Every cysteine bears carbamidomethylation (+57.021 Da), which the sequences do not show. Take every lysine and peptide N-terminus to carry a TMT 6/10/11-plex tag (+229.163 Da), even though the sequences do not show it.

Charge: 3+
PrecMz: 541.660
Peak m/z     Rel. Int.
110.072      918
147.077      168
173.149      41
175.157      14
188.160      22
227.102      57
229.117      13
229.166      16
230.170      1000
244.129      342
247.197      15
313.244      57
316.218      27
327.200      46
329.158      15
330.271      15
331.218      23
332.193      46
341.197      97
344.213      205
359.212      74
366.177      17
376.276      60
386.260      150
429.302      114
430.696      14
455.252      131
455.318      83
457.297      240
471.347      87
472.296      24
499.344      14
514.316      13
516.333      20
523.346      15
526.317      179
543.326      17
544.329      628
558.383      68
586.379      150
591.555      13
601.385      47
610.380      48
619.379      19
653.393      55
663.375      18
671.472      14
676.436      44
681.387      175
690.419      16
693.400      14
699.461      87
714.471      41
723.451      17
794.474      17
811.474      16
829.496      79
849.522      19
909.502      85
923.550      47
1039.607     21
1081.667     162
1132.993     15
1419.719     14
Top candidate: NISHLDLKPQ
P(correct): 0.99
Mods: only the fixed ones
Formula: C67[13C]8H125N17[15N]2O20
Calculated mass: 1621.9557 Da
Backbone bonds with an ion: 9 of 9
From protein: Serine/threonine-protein kinase ULK3 (ULK3, Q6PHR2)
Location: 132-141
Protein's organism: Homo sapiens
Residues the ladder does not order: none
Annotated peaks: y1 = 147.08, y2 = 244.13, y3 = 601.39, y4 = 714.47, y5 = 829.50, b1 = 344.21, b2 = 457.30, b3 = 544.33, b4 = 681.39, b4^2 = 341.20, b5 = 794.47, b6 = 909.50, b6^2 = 455.25, b8^2 = 690.42, y2-NH3 = 227.10, b3-H2O = 526.32, b4-H2O = 663.38, b4-H2O^2 = 332.19, a1 = 316.22, a2 = 429.30, a3 = 516.33, a4 = 653.39, int(LD) = 229.12, int(HLD) = 366.18, int(KP) = 455.32, int(LK) = 471.35, int(DLK) = 586.38, int(LDLK) = 699.46, H immonium = 110.07, tag ion = 230.17

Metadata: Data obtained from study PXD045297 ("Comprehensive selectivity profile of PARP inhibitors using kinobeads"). Source organism: Homo sapiens. Proteins were cut into peptides with trypsin.